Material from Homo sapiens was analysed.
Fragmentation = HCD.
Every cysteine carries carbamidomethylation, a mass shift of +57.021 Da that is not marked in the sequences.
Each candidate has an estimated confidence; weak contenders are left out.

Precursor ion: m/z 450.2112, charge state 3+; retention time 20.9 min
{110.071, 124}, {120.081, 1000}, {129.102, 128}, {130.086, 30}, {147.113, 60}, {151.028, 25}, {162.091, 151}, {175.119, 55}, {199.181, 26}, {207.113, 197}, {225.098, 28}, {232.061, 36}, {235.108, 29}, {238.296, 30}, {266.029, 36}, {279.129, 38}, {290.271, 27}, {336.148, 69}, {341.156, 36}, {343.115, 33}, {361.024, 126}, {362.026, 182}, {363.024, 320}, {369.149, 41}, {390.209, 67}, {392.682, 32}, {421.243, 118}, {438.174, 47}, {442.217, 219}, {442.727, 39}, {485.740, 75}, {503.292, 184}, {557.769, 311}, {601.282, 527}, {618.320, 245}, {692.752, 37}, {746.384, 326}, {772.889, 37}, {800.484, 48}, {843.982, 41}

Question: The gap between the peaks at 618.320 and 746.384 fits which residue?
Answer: For a gap of 128.064, the match is glutamine (Q), with residue mass 128.059.

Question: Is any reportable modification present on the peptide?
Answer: No, nothing to report.

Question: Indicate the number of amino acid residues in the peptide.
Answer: The peptide has 12 residues.

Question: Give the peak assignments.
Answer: 175.119: y1, 390.209: y3, 503.292: y4, 618.320: y5, 746.384: y6, 442.217: y7 2+, 485.740: y8 2+, 557.769: y10 2+, 601.282: y11 2+, 235.108: b2, 207.113: a2, 225.098: int(SH), 369.149: int(GSSH), 110.071: immonium H, 120.081: immonium F

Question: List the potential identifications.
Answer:
1. FSGSSHQDLSQR, 0.99

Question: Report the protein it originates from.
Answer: Ribose-phosphate pyrophosphokinase 2 (PRPS2, P11908), residues 7 to 18.